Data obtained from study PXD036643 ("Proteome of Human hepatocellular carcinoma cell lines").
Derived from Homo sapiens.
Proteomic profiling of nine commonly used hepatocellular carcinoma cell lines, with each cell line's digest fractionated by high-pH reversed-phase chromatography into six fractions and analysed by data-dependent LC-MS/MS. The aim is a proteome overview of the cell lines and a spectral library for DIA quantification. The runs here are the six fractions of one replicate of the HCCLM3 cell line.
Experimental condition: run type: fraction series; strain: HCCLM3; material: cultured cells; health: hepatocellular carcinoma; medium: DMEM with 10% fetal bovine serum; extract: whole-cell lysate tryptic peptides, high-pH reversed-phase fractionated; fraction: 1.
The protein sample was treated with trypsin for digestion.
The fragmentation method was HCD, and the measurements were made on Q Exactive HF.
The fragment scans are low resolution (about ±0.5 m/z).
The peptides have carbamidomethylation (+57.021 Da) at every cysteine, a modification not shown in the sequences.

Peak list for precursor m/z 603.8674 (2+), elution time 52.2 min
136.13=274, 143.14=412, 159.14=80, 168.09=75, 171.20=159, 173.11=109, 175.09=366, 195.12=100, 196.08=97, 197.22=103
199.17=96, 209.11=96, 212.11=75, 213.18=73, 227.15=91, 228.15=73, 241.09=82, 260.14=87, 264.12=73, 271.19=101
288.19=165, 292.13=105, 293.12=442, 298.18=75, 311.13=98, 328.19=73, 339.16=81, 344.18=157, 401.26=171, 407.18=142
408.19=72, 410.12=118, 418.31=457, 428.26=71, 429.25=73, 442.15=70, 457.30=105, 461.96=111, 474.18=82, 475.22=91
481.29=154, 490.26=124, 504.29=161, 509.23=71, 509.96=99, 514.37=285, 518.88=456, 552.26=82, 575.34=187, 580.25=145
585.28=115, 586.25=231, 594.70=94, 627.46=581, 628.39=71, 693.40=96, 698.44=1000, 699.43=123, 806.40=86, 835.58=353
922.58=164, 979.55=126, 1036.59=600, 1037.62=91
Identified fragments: 175.09 (y1 +R), 288.19 (y2 +L), 401.26 (y3 +L), 514.37 (y4 +L), 627.46 (y5 +L), 698.44 (y6 +A), 835.58 (y7 +H), 418.31 (y7^2), 922.58 (y8 +S), 461.96 (y8^2), 979.55 (y9 +G), 490.26 (y9^2), 1036.59 (y10 +G), 518.88 (y10^2), 575.34 (y11^2 +L), 171.20 (b2 +GL), 228.15 (b3 +G), 509.23 (b6 +GSH), 580.25 (b7 +A), 693.40 (b8 +L), 806.40 (b9 +L), 271.19 (y2-NH3), 143.14 (a2), 344.18 (a5), 552.26 (a7), 594.70 (parent-H2O^2), 628.39 (y5 isotope), 699.43 (y6 isotope), 1037.62 (y10 isotope)
Hits:
  GLGGSHALLLLR | 0.99
Bond coverage: 11 of 11
Protein match: Leucine-rich PPR motif-containing protein, mitochondrial (LRPPRC, P42704)
Location: 117-128
Precursor neutral mass: 1205.720 Da
Specificity: one end was not made by the enzyme